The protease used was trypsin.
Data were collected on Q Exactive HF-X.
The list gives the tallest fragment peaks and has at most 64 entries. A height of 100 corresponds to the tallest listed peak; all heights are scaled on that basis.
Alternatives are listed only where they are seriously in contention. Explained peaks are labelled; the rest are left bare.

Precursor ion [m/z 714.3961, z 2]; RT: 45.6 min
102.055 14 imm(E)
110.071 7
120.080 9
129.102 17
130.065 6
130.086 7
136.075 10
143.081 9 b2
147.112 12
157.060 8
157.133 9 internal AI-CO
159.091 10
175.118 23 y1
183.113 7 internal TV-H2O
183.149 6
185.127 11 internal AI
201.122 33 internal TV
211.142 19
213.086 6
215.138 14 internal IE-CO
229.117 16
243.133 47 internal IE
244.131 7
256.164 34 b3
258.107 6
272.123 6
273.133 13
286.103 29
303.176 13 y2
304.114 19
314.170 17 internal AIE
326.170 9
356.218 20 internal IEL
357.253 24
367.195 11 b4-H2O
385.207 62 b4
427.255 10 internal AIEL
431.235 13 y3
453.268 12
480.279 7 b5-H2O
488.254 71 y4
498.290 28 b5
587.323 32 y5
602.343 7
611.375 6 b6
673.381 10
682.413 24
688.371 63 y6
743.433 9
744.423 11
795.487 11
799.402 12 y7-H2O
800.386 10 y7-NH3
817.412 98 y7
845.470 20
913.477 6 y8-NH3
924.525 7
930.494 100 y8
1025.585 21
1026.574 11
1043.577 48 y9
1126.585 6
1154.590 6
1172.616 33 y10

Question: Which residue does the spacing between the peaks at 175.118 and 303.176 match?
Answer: The spacing of 128.058 matches glutamine (Q), whose residue mass is 128.059.

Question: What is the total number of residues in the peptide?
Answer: Its length is 13 residues.

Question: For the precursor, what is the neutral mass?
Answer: 1426.778 Da, obtained as 2 × (m/z − 1.00728).

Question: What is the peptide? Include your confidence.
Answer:
#1 AAIELLETVGQQR | 99%

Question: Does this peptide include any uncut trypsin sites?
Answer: Count: 0.

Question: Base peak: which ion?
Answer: m/z: 930.494 | Ion: y8 | Description: the last 8 residues (LETVGQQR), charge 1+

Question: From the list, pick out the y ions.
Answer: y1, y2, y3, y4, y5, y6, y7, y8, y9 and y10.

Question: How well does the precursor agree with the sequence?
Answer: Calculation gives m/z 714.3963, hence an error of -0.2 ppm.